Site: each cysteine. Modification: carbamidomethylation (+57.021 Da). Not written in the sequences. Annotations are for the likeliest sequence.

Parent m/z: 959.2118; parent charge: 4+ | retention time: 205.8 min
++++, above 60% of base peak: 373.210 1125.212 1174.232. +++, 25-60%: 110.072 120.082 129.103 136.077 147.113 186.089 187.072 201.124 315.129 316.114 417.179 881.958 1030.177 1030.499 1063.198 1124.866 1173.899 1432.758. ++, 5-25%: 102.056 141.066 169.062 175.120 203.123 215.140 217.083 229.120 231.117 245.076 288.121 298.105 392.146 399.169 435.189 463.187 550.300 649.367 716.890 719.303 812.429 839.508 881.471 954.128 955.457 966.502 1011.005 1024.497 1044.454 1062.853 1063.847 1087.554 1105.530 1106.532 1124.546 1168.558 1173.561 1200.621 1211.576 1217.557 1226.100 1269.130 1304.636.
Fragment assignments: 1174.232 y32^3+ iso2, 373.210 y3, 120.082 Imm-F, 187.072 b2, 1173.899 y32^3+ iso1, 316.114 b3, 110.072 Imm-H, 129.103 y1-H2O, 1432.758 y12, 147.113 y1, 136.077 Imm-Y, 1124.546 y31^3+, 288.121 a3, 298.105 b3-H2O, 435.189 a4, 102.056 Imm-E, 716.890 y12^2+, 169.062 b2-H2O, 463.187 b4, 1173.561 y32^3+, 1105.530 y30^3+, 392.146 internal-N(deam)EF
Peptide call: AN(deam)EFGEVDLNHASSLGGDYMGVHPMGLFWSLKPEK (weak); or ANEFGEVDLN(deam)HASSLGGDYMGVHPMGLFWSLKPEK (very weak)

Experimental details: organism=Homo sapiens. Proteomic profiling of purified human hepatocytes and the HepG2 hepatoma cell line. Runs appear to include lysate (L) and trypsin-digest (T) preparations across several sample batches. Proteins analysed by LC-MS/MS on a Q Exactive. The sample: method: Q Exactive, LC-MS/MS. Proteolysis: trypsin. The technique used to fragment the peptides was HCD.